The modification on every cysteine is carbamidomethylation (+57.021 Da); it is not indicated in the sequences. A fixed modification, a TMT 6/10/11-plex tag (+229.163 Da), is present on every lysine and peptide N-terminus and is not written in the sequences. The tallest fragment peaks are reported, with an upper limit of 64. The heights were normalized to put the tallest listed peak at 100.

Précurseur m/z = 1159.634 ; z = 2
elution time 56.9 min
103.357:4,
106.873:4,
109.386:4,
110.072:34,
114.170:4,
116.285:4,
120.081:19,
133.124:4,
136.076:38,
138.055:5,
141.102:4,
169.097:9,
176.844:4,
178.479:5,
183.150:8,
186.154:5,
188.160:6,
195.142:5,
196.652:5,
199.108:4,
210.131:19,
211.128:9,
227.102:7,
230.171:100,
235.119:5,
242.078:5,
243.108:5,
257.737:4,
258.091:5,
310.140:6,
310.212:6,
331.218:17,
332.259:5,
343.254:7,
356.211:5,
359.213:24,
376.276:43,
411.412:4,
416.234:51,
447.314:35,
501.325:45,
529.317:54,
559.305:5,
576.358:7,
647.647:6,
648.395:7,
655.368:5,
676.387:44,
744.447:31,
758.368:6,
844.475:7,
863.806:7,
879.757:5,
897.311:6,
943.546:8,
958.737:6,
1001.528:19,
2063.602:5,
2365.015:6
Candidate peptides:
1. EGIFPAVFVQPCPAEAK - almost certain
Chemical formula: C102[13C]8H170N22[15N]2O28S; Calculated monoisotopic mass: 2317.2546 Da; Matched intensity: 65%; Bonds covered: 11 of 16; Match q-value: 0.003; Protein match: SH3 domain-containing protein 19 (Sh3d19, Q91X43); Measured neutral mass: 2317.253 Da; Residues whose order the peaks leave open: P5-A6, F8-Q10, P11-C12, P13-A14
Labelled peaks: 230.171: tag ion; 529.317: b3; 416.234: b2; 501.325: a3; 676.387: b4; 376.276: y1; 447.314: y2; 744.447: y5; 359.213: b1; 120.081: F immonium; 1001.528: y7; 331.218: a1; 169.097: int(PA); 943.546: b7; 576.358: y3; 648.395: a4; 844.475: b6; 258.091: int(PC); 141.102: int(PA-CO)

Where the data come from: Species of origin: Mus musculus. Sample conditions: strain: C57BL/6 background; material: tibialis anterior muscle; health: mixed: healthy and Duchenne muscular dystrophy models; multiplexed genotypes: wild type, mdx, mdx52 (3 mice each); fraction: IEF fraction 47. Cleaved with trypsin. Setup: Q Exactive, HCD.